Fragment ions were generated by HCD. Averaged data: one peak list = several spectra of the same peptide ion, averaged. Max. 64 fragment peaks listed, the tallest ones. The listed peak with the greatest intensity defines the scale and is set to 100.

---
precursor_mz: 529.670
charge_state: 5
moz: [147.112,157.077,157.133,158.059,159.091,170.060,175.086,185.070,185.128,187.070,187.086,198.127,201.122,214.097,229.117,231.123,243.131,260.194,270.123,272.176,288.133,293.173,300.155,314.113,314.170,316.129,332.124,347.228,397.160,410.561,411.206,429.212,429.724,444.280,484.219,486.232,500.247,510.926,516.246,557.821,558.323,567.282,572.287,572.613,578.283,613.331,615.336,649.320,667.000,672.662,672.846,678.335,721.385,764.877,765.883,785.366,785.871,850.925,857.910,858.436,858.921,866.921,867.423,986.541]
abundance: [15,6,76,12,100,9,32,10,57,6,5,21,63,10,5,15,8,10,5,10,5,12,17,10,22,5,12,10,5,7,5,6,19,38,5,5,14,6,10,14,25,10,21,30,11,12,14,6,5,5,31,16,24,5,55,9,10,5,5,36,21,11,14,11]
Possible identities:
* ALEWLADIW[+15.9949]WDDKKHYNPSLK	fairly confident
* ALEW[+15.9949]LADIWWDDKKHYNPSLK	doubtful
These differ only in where the modification sits.
Modifications: oxidation on W9
Chemical formula: C125H178N30O34
Calculated monoisotopic mass: 2643.3122 Da
Stretches of unproven order: A1-L2, A6-I8
Peak annotations, assuming the first:
m/z 147.112: y1
m/z 157.133: a2
m/z 159.091: immonium W
m/z 185.128: b2
m/z 187.070: internal AD
m/z 201.122: internal SL
m/z 229.117: internal DI
m/z 243.131: internal LE
m/z 260.194: y2
m/z 288.133: internal EW-CO
m/z 300.155: internal LAD
m/z 314.170: b3
m/z 316.129: internal EW
m/z 347.228: y3
m/z 410.561: y10(3+)
m/z 411.206: internal LEW-H2O
m/z 429.212: internal LEW
m/z 429.724: y7(2+)
m/z 444.280: y4
m/z 486.232: internal WLAD
m/z 500.247: b4
m/z 510.926: y12(3+)
m/z 557.821: y9(2+)
m/z 558.323: y5
m/z 578.283: y13(3+)
m/z 613.331: b5
m/z 615.336: y10(2+)
m/z 672.846: y11(2+)
m/z 721.385: y6
m/z 765.883: y12(2+)
m/z 857.910: y13-H2O(2+)
m/z 858.436: y7
m/z 866.921: y13(2+)
m/z 867.423: y13(2+) M+1
m/z 986.541: y8